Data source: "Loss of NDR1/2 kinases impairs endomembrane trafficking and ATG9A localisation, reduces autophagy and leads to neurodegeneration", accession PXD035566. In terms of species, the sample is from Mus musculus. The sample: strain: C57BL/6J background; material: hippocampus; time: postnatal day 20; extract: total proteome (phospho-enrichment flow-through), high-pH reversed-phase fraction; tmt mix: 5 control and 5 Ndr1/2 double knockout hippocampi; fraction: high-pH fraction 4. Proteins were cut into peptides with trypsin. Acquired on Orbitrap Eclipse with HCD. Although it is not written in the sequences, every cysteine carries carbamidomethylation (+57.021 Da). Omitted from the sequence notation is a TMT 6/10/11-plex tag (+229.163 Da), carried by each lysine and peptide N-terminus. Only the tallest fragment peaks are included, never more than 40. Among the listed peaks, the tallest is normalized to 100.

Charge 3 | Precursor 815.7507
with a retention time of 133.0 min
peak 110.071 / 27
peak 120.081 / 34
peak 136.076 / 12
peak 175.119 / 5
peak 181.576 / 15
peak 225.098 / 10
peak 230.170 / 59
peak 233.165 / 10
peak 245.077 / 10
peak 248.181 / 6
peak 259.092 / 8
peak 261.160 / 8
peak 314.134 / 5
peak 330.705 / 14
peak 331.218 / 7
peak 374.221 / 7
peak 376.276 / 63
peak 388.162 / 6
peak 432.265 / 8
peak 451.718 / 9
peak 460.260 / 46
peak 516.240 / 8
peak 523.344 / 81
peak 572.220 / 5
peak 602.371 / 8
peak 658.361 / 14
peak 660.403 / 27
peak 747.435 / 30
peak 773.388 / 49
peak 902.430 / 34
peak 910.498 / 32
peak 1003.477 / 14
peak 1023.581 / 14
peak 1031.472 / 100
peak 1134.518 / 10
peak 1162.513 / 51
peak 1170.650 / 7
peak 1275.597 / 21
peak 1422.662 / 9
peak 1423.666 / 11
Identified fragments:
- y1, 376.28
- y2, 523.34
- y3, 660.40
- y3^2+, 330.71
- y4, 747.44
- y4^2+, 374.22
- y5, 910.50
- y6, 1023.58
- y7, 1170.65
- b1, 331.22
- b2, 460.26
- b4, 658.36
- b5, 773.39
- b6, 902.43
- b7, 1031.47
- b8, 1162.51
- b9, 1275.60
- b10, 1422.66
- a2, 432.27
- a7, 1003.48
- a8, 1134.52
- internal SH, 225.10
- internal LF-CO, 233.17
- internal DE, 245.08
- internal EE, 259.09
- internal LF, 261.16
- internal PTD, 314.13
- internal YSH, 388.16
- internal PTDEE, 572.22
- H immonium, 110.07
- F immonium, 120.08
- Y immonium, 136.08
- tag ion, 230.17
- b10 13C, 1423.67
Proposed sequence: TQ[+0.9840]PTDEEMLFIYSHFK
Match confidence: high
PTMs: deamidation on Q2 | Precursor error: -1.5 ppm | Share of listed intensity explained: 94% | Protein's organism: Mus musculus